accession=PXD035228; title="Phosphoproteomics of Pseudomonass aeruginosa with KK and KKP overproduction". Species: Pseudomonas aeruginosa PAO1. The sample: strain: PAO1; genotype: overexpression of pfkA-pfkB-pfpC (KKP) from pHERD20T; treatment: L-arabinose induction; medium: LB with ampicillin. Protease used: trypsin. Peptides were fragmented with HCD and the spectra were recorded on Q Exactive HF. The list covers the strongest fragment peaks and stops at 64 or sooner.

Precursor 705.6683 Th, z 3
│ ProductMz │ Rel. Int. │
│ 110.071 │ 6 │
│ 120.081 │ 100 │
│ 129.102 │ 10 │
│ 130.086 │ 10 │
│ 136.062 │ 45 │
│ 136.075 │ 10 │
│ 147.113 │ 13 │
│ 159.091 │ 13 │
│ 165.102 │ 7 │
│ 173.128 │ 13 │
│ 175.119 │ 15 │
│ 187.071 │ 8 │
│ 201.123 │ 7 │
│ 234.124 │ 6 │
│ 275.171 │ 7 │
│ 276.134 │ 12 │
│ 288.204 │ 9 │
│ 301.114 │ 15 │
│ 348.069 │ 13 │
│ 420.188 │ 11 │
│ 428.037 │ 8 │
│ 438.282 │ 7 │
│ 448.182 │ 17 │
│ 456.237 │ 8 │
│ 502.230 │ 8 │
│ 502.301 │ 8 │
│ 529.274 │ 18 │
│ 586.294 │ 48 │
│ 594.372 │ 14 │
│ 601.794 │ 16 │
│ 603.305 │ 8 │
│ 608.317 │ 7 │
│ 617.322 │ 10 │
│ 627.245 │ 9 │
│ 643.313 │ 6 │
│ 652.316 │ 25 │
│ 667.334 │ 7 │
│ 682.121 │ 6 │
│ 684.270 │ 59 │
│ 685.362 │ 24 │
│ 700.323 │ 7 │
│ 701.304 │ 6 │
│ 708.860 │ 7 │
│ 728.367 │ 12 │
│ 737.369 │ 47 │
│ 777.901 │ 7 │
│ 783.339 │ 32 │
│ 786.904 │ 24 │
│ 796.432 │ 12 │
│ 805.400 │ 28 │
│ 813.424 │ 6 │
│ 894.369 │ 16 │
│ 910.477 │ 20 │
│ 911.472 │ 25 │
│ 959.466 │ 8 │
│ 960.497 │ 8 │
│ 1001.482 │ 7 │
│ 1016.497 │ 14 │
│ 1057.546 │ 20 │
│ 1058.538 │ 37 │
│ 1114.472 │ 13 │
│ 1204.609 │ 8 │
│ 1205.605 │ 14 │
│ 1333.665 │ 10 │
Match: RPAIGVSDNFFQVGGDS(ph)IR - near certain
Modified residues: phosphorylation on S17; Chemical formula: C89H140N27O31P; Calculated mass: 2113.9946 Da; Error: -5.5 ppm; Bonds covered: 11 of 18; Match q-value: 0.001; Protein: AMB antimetabolite synthetase AmbE (ambE, Q9I1H3); Position in protein: 1270-1288; Species: Pseudomonas aeruginosa; Stretches of unproven order: R1-I4, G5-V6, S7-D8, G15-S17
What each peak is: 120.08 Imm-F, 175.12 y1, 276.13 FQ internal, 288.20 y2, 438.28 b4, 529.27 b10(2+), 586.29 y6-H3PO4, 594.37 b6, 627.25 y5, 684.27 y6, 685.36 y7-H3PO4, 783.34 y7, 796.43 b8, 813.42 y8-H3PO4, 894.37 y8-NH3, 910.48 b9, 960.50 y9-H3PO4, 1057.55 b10, 1204.61 b11